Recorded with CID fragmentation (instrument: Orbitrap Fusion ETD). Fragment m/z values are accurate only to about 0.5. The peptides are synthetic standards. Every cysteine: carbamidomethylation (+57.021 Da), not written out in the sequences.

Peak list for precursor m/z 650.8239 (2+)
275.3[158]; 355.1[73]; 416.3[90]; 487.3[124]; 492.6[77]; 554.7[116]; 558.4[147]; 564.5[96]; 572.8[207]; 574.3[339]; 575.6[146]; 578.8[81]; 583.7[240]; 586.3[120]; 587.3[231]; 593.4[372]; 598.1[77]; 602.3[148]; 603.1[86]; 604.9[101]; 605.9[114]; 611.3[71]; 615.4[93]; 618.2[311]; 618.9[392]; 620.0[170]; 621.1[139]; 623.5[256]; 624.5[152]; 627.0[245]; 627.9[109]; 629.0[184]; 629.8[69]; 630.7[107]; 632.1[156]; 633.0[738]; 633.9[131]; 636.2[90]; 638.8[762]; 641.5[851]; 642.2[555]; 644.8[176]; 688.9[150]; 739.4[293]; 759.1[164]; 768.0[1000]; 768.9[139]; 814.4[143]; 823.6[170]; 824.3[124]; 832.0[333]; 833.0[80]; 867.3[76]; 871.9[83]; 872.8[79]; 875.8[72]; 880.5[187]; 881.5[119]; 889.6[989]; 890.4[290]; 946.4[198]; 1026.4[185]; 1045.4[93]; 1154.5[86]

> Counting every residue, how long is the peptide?
Peptide length = 12 residues.

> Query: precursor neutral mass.
The neutral mass is 1299.633 Da, from (m/z − 1.00728) × 2.

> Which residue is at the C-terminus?
The residue is lysine (K).

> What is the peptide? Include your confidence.
PSAVNEESPDKK
ID confidence: 0.99
Next best: none close

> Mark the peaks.
275.3 -> y2, 487.3 -> y4, 574.3 -> y5, 946.4 -> y8, 1045.4 -> y9, 602.3 -> y11^2, 355.1 -> b4, 598.1 -> b6, 814.4 -> b8, 1026.4 -> b10, 1154.5 -> b11, 641.5 -> p-H2O^2